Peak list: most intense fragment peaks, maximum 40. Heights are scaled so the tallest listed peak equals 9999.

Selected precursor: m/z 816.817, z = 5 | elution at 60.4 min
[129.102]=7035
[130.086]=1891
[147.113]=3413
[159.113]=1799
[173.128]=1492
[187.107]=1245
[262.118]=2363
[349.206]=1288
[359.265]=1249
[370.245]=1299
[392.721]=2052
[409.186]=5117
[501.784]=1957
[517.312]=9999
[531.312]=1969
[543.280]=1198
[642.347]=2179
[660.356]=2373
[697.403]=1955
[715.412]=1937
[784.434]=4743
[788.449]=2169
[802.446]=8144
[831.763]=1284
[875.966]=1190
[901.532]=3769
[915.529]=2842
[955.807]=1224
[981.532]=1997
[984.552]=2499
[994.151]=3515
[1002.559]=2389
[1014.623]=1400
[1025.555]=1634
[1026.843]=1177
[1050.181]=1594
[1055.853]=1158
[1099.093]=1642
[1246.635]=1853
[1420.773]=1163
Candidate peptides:
#1 KGIAFPTSISVNNC(cam)VC(cam)HFSPLKSDQDYILKEGDLVK | strong, 90%
Mods: carbamidomethylation on C14 and carbamidomethylation on C16
Chemical formula: C181H287N47O56S2
Calculated monoisotopic mass: 4079.0496 Da
Protein's organism: Homo sapiens
Order not shown by the fragments: K1-A4, P6-T7, V11-N12, N13-V15, C16-L21, K22-D24, Q25-Y27, G32-D33, L34-V35
Peak assignments:
- 147.113: y1
- 359.265: y3
- 531.312: y5
- 660.356: y6
- 788.449: y7
- 901.532: y8
- 1014.623: y9
- 1420.773: y12
- 875.966: y15^2+
- 1246.635: y21^2+
- 955.807: y24^3+
- 1026.843: y26^3+
- 1055.853: y27^3+
- 370.245: b4
- 517.312: b5
- 715.412: b7
- 802.446: b8
- 915.529: b9
- 1002.559: b10
- 501.784: b10^2+
- 129.102: y1-H2O
- 130.086: y1-NH3
- 642.347: y6-H2O
- 697.403: b7-H2O
- 349.206: b7-H2O^2+
- 784.434: b8-H2O
- 392.721: b8-H2O^2+
- 984.552: b10-H2O
- 159.113: int SV-CO
- 187.107: int SV

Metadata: Organism(s): Homo sapiens. Experimental condition: clinical group: histologically normal; time: fetal; material: ovary; extract: basic reversed-phase peptide fractionation; method: basic reversed-phase fractionation, LTQ Orbitrap Elite; fraction: 01. Protein digestion was performed with trypsin. The peptide ions were fragmented by HCD.